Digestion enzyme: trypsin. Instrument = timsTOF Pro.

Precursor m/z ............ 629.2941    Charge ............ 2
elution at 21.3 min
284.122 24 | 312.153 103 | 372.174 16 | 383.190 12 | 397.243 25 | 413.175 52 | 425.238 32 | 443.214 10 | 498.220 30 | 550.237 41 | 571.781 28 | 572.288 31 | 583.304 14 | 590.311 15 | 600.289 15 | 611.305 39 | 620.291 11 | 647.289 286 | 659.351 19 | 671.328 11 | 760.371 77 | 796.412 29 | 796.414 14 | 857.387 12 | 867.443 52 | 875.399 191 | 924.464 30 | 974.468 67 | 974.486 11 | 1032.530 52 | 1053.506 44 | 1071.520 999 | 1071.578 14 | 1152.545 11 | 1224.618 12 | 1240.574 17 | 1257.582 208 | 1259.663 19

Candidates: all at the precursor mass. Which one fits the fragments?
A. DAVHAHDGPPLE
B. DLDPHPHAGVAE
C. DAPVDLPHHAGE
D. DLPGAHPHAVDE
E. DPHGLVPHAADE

C: DAPVDLPHHAGE. Matching the b and y ions to the spectrum gives 2 for A, 1 for B, 13 for C, 3 for D and 2 for E.

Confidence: 99%
Identified fragments: {"b3": 284.122, "internal-PVD": 312.153, "internal-PHH": 372.174, "b4": 383.190, "y4": 413.175, "internal-PVDL": 425.238, "internal-PHHA": 443.214, "b5": 498.220, "y5": 550.237, "y11(2+)": 571.781, "y11(2+)+i": 572.288, "a6": 583.304, "b6": 611.305, "precursor-H2O(2+)": 620.291, "y6": 647.289, "internal-PVDLPH": 659.351, "y7": 760.371, "y8-H2O": 857.387, "y8": 875.399, "y9": 974.468, "b10": 1053.506, "y10": 1071.520, "precursor": 1257.582}